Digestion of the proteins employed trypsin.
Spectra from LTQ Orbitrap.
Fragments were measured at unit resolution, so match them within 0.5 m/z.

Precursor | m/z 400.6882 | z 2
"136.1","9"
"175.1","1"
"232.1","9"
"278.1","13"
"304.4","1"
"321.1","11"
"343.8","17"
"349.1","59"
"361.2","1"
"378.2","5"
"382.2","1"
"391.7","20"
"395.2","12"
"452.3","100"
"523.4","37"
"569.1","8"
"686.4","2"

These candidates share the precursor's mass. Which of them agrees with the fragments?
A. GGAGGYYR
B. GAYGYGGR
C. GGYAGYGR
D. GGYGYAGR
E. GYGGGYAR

C fits best.

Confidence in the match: 99%
Explained peaks: {"imm. Y": 136.1, "y1": 175.1, "y2": 232.1, "b3": 278.1, "a4": 321.1, "y6 2+": 343.8, "b4": 349.1, "parent-H2O 2+": 391.7, "y3": 395.2, "y4": 452.3, "y5": 523.4, "b6": 569.1}